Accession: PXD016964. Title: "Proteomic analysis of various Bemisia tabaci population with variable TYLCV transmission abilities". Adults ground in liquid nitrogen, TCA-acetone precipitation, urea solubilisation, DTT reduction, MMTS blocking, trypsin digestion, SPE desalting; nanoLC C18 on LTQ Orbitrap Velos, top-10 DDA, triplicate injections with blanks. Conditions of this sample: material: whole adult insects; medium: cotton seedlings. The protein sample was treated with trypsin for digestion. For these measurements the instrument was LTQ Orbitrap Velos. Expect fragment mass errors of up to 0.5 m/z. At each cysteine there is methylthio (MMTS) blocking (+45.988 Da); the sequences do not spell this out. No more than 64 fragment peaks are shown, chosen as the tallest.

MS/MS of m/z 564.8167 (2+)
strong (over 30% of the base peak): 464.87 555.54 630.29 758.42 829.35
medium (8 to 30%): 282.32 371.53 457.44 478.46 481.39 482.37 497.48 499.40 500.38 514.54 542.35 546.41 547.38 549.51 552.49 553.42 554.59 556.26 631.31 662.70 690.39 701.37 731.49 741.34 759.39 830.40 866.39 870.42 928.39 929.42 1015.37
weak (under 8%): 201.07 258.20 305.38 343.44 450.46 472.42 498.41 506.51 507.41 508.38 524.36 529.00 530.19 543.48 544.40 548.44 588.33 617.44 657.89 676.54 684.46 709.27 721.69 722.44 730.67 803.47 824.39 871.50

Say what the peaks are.
ion	m/z
y6	630.29
y7	758.42
y8	829.35
y9	928.39
y9 2+	464.87
y10	1015.37
y10 2+	508.38
b2	201.07
b7	709.27
b8	824.39
y7-NH3	741.34
b3-H2O	282.32
b5-H2O	481.39
b5 or y10-H2O 2+	499.40
prec-H2O 2+	555.54
y6 iso1	631.31
y7 iso1	759.39
y8 iso1	830.40
y9 iso1	929.42

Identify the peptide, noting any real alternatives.
ISVAQPLDASK (99%)

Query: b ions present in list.
b2, b7 and b8.

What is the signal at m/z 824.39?
The ion observed at m/z 824.39 is b8. It represents the first 8 residues (ISVAQPLD), charge 1+.

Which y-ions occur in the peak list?
y6, y7, y8, y9 and y10.